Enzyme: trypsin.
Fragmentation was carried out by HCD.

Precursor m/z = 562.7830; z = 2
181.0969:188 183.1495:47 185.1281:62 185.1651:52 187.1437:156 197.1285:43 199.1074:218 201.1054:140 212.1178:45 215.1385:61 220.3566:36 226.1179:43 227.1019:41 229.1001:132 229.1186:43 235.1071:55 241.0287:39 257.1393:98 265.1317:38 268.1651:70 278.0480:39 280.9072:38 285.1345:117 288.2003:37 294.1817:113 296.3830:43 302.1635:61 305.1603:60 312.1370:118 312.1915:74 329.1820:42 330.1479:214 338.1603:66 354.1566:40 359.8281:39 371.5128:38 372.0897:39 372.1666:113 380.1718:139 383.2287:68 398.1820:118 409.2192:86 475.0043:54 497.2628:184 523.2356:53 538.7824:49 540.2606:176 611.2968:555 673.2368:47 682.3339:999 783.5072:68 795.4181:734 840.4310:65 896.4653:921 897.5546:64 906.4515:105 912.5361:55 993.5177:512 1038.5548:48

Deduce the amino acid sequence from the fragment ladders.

Precursor m/z 562.7830, charge 2+, neutral mass 1123.551 Da.

y-ion series, C-terminus onward, starting at 19.018 (water plus a proton):
y(n) 409.2192: +390.2014 = a gap of unknown composition
y(n) 540.2606: +131.0414 = M
y(n) 611.2968: +71.0362 = A
y(n) 682.3339: +71.0371 = A
y(n) 795.4181: +113.0842 = L/I
y(n) 896.4653: +101.0472 = T
y(n) 993.5177: +97.0524 = P
Difference between MH+ and the last y ion: 131.04 = M

b ladder as read from the N-terminus, with a proton (1.007) as the base:
b2 229.1001: +228.0928 = a gap (could be D + L/I, or E + V, or M + P, or N + N, in either order)
b3 330.1479: +101.0478 = T

These steps get as far as MPTLAAM{390.2014}, leaving the gaps open. L is written for L/I.

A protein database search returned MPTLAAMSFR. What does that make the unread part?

Gap 390.2014 -> SFR (390.202)
Its calculated mass is 1123.552 Da, and the precursor gives 1123.551.

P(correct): 99%
Fragment annotation:
682.3339,y6
896.4653,y8
795.4181,y7
611.2968,y5
993.5177,y9
199.1074,internal PT
330.1479,b3
181.0969,internal PT-H2O
497.2628,y9++
540.2606,y4
187.1437,internal TL-CO
201.1054,a2
229.1001,b2
312.1370,b3-H2O
294.1817,internal PTL-H2O
409.2192,y3
312.1915,internal PTL
383.2287,internal PTLA
185.1281,internal LA
215.1385,internal TL
305.1603,y2-NH3
235.1071,internal SF
523.2356,y4-NH3
197.1285,internal TL-H2O